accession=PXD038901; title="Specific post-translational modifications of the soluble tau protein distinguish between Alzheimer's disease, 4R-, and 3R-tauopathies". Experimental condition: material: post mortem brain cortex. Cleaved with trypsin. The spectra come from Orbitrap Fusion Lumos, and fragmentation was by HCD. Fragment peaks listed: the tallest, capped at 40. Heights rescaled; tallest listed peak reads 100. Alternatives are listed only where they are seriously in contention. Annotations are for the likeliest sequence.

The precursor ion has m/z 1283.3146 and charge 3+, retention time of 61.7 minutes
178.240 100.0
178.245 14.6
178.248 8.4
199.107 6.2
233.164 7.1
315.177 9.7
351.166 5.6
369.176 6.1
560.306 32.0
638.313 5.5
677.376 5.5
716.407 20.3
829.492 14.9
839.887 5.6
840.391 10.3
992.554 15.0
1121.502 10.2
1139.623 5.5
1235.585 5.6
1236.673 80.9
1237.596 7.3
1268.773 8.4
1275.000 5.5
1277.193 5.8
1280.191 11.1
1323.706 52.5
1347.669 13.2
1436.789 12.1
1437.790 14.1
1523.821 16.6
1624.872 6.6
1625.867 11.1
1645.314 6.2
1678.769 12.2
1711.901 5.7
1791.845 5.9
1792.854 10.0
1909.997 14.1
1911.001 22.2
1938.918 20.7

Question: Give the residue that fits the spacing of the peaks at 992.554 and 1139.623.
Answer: That is a gap of 147.069, so it matches phenylalanine (F) (residue mass 147.068).

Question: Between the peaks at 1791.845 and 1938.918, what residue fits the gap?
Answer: The separation is 147.073, consistent with phenylalanine (F) at residue mass 147.068.

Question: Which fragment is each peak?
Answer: internal PT = 199.107 | a2 = 233.164 | y5 = 560.306 | internal PFYLR = 677.376 | y6 = 716.407 | y7 = 829.492 | b14++ = 839.887 | b14++ iso1 = 840.391 | y8 = 992.554 | b9 = 1121.502 | y9 = 1139.623 | y10 = 1236.673 | y11 = 1323.706 | b11 = 1347.669 | y12 = 1436.789 | y12 iso1 = 1437.790 | y13 = 1523.821 | y14 = 1624.872 | y14 iso1 = 1625.867 | b14 = 1678.769 | y15 = 1711.901 | b15 = 1791.845 | b15 iso1 = 1792.854 | y17 = 1909.997 | y17 iso1 = 1911.001 | b16 = 1938.918

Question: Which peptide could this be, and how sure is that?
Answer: LFDQFFGEHLLESDLFPTSTSLSPFYLRPPSFL, 0.99

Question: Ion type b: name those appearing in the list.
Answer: b9, b11, b14, b15 and b16.

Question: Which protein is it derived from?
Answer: Alpha-crystallin B chain (CRYAB, P02511), residues 23 to 55.

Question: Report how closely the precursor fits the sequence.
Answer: Referenced to the computed m/z of 1283.3134, the error is +0.9 ppm.

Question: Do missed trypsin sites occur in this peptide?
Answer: No, none.